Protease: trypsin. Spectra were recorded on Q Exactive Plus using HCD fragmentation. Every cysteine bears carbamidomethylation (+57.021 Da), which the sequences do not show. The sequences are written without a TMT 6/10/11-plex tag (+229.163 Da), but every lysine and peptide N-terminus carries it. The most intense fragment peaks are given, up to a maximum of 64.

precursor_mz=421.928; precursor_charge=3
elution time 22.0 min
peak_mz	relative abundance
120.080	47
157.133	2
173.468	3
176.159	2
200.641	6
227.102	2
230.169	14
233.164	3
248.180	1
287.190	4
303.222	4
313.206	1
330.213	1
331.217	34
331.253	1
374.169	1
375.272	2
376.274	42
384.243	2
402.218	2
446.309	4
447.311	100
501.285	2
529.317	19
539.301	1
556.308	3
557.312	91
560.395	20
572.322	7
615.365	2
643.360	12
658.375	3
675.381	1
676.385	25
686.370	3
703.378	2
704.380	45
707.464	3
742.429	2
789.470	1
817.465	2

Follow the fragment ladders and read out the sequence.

The precursor m/z of 421.928 at charge 3+ translates to a neutral mass of 1262.762 Da.

y-ion ladder, read starting at the C-terminus, from H2O plus a proton (19.018):
y1 376.274: +357.256 = K(+229.16)
y2 447.311: +71.037 = A
y3 560.395: +113.084 = L/I
y4 707.464: +147.069 = F
Between the last y ion and the whole peptide (MH+): 556.31 = a gap, not read here

b ions read from the N-terminal end; the starting point is a proton (1.007):
b1 331.217: +330.210 = T with the terminal +229.16
b3 557.312: +226.095 = perhaps E + P (order unknown)
b4 704.380: +147.068 = F
b5 817.465: +113.085 = L/I
Last b ion to MH+ minus water: 428.29 = perhaps A + K(+229.16) (order unknown)

Result: T[226.095 Da]FLAK, incomplete where a mass is shown. Mass does not tell L from I, so L stands for either.

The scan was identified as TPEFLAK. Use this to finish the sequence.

226.095: PE, 226.095 by calculation
Its calculated mass is 1262.764 Da, and the precursor gives 1262.762.

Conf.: firm, 99%
Fragment ions: [(376.274, "y1"), (447.311, "y2"), (560.395, "y3"), (707.464, "y4"), (331.217, "b1"), (557.312, "b3"), (704.380, "b4"), (817.465, "b5"), (539.301, "b3-H2O"), (686.370, "b4-H2O"), (303.222, "a1"), (529.317, "a3"), (676.385, "a4"), (789.470, "a5"), (227.102, "PE internal"), (374.169, "PEF internal"), (120.080, "immonium F"), (230.169, "cleaved tag")]